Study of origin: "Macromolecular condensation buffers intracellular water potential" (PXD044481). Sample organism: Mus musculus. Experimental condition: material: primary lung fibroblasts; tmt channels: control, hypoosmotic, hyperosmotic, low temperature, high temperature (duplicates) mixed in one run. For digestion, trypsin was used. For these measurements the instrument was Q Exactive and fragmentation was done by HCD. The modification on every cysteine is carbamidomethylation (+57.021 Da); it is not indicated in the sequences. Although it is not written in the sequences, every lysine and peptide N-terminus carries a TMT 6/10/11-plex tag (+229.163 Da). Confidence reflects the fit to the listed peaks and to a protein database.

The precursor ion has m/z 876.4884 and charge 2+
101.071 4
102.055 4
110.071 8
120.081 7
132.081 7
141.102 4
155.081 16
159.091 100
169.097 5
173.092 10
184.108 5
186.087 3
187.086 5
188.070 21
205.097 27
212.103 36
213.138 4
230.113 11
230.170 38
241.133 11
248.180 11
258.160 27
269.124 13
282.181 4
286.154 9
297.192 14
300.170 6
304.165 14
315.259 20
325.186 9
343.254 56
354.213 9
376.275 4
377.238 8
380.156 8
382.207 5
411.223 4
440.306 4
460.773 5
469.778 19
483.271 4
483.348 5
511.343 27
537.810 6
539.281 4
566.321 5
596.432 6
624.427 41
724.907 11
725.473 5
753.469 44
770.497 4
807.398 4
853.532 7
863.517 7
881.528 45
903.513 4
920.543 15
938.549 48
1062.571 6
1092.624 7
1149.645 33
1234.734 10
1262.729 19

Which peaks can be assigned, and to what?
| m/z | ion |
|---|---|
| 205.097 | y1 |
| 304.165 | y2 |
| 343.254 | b1 |
| 440.306 | b2 |
| 511.343 | b3 |
| 624.427 | b4 |
| 753.469 | b5 |
| 881.528 | b6 |
| 938.549 | b7 |
| 1092.624 | b9 |
| 1149.645 | b10 |
| 1262.729 | b11 |
| 187.086 | y1-18 |
| 286.154 | y2-18 |
| 863.517 | b6-18 |
| 920.543 | b7-18 |
| 315.259 | a1 |
| 483.348 | a3 |
| 596.432 | a4 |
| 725.473 | a5 |
| 853.532 | a6 |
| 1234.734 | a11 |
| 141.102 | internal-PA-28 |
| 155.081 | internal-GP |
| 169.097 | internal-PA |
| 186.087 | internal-QG |
| 212.103 | internal-GPG |
| 269.124 | internal-GPGG |
| 282.181 | internal-PAL |
| 300.170 | internal-LW |
| 325.186 | internal-PGGL |
| 411.223 | internal-PALE |
| 539.281 | internal-PALEQ |
| 101.071 | imm Q |
| 102.055 | imm E |
| 159.091 | imm W |
| 230.170 | cleaved tag |

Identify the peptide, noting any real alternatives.
#1 LPALEQGPGGLWVW [0.99]

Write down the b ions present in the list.
b1, b2, b3, b4, b5, b6, b7, b9, b10 and b11.